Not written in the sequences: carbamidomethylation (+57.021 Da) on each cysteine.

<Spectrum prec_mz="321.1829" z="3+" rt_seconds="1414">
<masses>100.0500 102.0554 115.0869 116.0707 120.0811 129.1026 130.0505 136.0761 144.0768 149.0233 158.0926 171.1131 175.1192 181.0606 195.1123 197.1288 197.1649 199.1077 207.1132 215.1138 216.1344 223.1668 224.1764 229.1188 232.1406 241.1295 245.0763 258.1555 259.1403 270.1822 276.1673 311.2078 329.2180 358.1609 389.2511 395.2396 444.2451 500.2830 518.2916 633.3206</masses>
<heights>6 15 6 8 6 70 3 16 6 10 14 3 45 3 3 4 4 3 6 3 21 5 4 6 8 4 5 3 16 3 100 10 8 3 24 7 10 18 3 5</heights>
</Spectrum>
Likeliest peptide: SKIDEITR 0.99
PTMs: none
Chemical formula: C40H72N12O15
Matched intensity: 62%
Bonds covered: 6 of 7
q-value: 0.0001
Source protein: L-ascorbate 6-phosphate lactonase (ulaG, A0A0B7GSZ2)
Residues: 2-9
Observed mass: 960.527 Da
Order taken from the database: S1-K2
Assignments: 102.06 Imm-E, 158.09 y1-17, 175.12 y1, 199.11 b2-17, 216.13 b2, 229.12 int. ID, 245.08 int. DE, 258.16 y2-18, 259.14 y2-17, 276.17 y2, 311.21 b3-18, 329.22 b3, 358.16 int. IDE, 389.25 y3, 444.25 b4, 500.28 y4-18, 518.29 y4, 633.32 y5

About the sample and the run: Experimental condition: material: cell pellet. The digestion used trypsin. MS used: Q Exactive.